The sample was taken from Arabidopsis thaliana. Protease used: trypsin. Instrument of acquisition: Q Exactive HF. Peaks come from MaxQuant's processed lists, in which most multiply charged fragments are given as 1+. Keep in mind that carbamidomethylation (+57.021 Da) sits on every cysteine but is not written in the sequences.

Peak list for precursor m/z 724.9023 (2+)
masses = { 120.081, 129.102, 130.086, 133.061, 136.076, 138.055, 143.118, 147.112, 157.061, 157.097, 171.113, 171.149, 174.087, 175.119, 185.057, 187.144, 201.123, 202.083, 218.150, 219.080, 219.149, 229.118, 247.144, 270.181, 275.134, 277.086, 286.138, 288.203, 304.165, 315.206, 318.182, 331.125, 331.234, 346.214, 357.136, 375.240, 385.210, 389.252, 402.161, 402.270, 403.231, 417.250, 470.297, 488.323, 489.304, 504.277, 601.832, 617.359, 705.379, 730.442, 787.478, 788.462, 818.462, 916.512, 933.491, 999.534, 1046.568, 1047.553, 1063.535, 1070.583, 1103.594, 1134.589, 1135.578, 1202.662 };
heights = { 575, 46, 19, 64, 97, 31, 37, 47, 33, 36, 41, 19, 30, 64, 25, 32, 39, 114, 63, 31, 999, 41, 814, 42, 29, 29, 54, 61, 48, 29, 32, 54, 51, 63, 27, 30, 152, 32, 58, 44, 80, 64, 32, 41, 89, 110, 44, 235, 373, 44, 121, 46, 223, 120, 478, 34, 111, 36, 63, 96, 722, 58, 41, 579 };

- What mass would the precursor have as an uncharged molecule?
  Multiplying (m/z − 1.00728) by 2 gives a neutral mass of 1447.790 Da.

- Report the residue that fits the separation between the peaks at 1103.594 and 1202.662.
  Gap 99.068: valine (V), residue mass 99.068.

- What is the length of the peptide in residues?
  The peptide is 14 residues long.

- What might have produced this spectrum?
  FVVGLDISESALAK
Conf.: 0.99
Other contenders: none found

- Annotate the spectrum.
  120.081 [imm. F], 129.102 [y1-H2O], 130.086 [y1-NH3], 143.118 [internal GL-CO], 147.112 [y1], 157.097 [internal VG], 171.113 [internal GL], 201.123 [y2-NH3], 218.150 [y2], 219.149 [a2], 229.118 [internal LD], 247.144 [b2], 270.181 [internal VGL], 286.138 [internal GLD], 331.234 [y3], 346.214 [b3], 375.240 [a4], 385.210 [internal VGLD], 402.270 [y4], 403.231 [b4], 489.304 [y5], 601.832 [y12²⁺], 705.379 [y7], 818.462 [y8], 933.491 [y9], 1046.568 [y10], 1103.594 [y11], 1202.662 [y12]